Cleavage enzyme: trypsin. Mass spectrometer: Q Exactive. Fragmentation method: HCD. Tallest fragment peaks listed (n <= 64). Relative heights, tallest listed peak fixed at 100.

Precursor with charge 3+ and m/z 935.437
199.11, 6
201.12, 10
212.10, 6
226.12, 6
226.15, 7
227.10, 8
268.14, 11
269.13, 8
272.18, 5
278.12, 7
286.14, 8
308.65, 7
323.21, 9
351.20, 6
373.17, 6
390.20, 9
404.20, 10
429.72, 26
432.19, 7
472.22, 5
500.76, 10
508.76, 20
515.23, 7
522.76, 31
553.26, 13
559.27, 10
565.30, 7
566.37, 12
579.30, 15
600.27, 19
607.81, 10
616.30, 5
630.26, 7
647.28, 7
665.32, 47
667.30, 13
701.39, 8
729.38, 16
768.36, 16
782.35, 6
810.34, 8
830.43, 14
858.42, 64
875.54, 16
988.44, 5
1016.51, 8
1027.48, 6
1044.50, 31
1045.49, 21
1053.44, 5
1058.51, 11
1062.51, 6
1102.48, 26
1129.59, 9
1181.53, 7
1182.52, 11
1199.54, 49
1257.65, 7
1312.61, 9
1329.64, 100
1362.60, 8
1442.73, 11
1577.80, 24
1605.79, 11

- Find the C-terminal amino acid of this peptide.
  Lysine, symbol K.

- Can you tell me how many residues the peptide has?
  25 residues in total.

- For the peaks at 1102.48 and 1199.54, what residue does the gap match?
  The residue matching the gap of 97.06 is proline (P), residue mass 97.05.

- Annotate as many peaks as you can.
  y3 at 390.20; y4 at 553.26; y5 at 667.30; y6 at 768.36; y8 at 988.44; y10 at 1102.48; y11 at 1199.54; y11++ at 600.27; y12 at 1362.60; b2 at 268.14; b5 at 559.27; b6 at 616.30; b6++ at 308.65; b7 at 729.38; b8 at 858.42; b8++ at 429.72; b9 at 1044.50; b9++ at 522.76; b10++ at 579.30; b11++ at 607.81; b12 at 1329.64; b12++ at 665.32; b13 at 1442.73; b14 at 1605.79; y3-NH3 at 373.17; y11-H2O at 1181.53; y11-NH3 at 1182.52; b9-NH3 at 1027.48; b12-NH3 at 1312.61; a7 at 701.39; a8 at 830.43; a9 at 1016.51; a14 at 1577.80; internal-PGG at 212.10; internal-PGGG at 269.13; internal-NY at 278.12; internal-IGD at 286.14; internal-PGGGY at 432.19; internal-WIGD at 472.22

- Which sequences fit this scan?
  [-17.0265]-QRPGHGLEWIGDIYPGGGYTNYNEK (0.90)

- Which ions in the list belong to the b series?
  b2, b5, b6, b7, b8, b9, b10, b11, b12, b13 and b14.

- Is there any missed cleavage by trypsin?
  It has none.

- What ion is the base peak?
  The peak at m/z 1329.64 comes from b12, that is, the first 12 residues (QRPGHGLEWIGD), charge 1+.